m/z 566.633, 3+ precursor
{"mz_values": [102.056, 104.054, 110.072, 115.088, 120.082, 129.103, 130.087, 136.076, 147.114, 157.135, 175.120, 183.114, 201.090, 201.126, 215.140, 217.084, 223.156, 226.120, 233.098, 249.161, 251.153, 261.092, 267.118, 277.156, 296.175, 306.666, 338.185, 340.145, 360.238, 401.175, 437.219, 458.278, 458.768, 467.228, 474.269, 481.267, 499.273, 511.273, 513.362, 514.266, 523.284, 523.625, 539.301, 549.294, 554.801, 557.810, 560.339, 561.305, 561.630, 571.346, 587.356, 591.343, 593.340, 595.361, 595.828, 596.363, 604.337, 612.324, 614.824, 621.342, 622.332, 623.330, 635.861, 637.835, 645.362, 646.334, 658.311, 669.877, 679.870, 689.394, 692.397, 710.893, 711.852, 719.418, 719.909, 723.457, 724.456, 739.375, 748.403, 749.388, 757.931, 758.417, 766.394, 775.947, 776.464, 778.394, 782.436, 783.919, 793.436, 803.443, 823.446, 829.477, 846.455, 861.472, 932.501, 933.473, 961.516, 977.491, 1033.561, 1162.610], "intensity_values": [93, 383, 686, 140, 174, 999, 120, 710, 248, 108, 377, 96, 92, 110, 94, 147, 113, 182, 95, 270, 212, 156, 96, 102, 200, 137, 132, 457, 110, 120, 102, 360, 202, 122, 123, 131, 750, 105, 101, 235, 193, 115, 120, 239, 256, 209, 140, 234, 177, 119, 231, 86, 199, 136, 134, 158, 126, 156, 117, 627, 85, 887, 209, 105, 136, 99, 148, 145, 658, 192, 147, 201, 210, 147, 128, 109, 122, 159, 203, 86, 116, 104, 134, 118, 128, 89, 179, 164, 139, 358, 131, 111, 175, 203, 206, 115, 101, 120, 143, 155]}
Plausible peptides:
1. MAHLHFVAAEPYRR [high]
Intensity explained: 32%; Bond coverage: 8 of 13; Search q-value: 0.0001; From protein: Exo-alpha-sialidase (DEACI_2063, A0A8S0Y4R9); Location: 149-162; Measured neutral mass: 1696.877 Da
Annotation:
175.120 → y1+
591.343 → y4+
296.175 → y4++
961.516 → y8+
481.267 → y8++
554.801 → y9++
623.330 → y10++
679.870 → y11++
748.403 → y12++
499.273 → y12+++
783.919 → y13++
340.145 → b3+
614.824 → y10-NH3++
102.056 → imm(E)
104.054 → imm(M)
110.072 → imm(H)
120.082 → imm(F)
136.076 → imm(Y)
Probable second peptide in the scan: RSTIYPQMVGHTIAVHDGRK/4 at m/z 567.30, with y1+ 147.114, y3+ 360.238, b4+ 458.278, y5+ 612.324, b5+ 621.342, b7+ 846.455, b8+ 977.491

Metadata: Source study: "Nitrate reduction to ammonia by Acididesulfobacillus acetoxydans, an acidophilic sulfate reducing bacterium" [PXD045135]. The sample derives from Acididesulfobacillus acetoxydans. Sample conditions: strain: DSM 29876; material: cells; medium: anoxic basal medium with glycerol and yeast extract; time: mid-exponential phase; treatment: nitrate as electron acceptor (20 mM nitrate). Digestion of the proteins employed trypsin. For these measurements the instrument was Orbitrap Exploris 480 and fragmentation was done by HCD.